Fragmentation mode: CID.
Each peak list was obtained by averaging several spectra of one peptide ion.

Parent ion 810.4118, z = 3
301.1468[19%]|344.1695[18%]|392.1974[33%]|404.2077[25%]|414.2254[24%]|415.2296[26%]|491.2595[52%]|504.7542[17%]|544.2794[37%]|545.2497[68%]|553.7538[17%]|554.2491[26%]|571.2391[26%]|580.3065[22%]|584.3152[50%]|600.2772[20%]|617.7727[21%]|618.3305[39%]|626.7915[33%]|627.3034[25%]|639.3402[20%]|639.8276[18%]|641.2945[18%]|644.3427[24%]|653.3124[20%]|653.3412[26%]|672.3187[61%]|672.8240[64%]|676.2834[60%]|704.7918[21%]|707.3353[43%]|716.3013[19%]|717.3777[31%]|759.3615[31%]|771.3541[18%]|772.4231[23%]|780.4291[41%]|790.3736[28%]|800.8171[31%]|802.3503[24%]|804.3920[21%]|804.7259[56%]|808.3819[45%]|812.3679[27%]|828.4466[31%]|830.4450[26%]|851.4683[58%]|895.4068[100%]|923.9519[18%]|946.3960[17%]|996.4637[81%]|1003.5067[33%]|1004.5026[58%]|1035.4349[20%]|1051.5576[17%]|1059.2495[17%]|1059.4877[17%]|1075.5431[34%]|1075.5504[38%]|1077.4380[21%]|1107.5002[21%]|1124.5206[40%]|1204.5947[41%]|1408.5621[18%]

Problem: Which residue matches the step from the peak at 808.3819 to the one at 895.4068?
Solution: Between the peaks lies a gap of 87.0249, matching serine (S), for which the residue mass is 87.0320.

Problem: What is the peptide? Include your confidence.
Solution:
- LVSFHPVAPTQGAQTSTSEVHVH, 0.99

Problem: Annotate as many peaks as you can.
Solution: internal AQT (301.15), y(3) (392.20), y(4) (491.26), y(10)-H2O++ (553.75), y(10)-NH3++ (554.25), b(11)-H2O++ (580.31), b(5) (584.32), y(12)-H2O++ (617.77), y(12)++ (626.79), y(12)++ 13C (627.30), b(13)-H2O++ (644.34), b(13)++ (653.34), y(6) (707.34), b(14)++ (717.38), b(7) (780.43), y(7)-H2O (790.37), parent-H2O+++ (804.39), parent-NH3+++ (804.73), y(7) (808.38), b(8) (851.47), y(8) (895.41), y(9) (996.46), y(10)-NH3 (1107.50), y(10) (1124.52)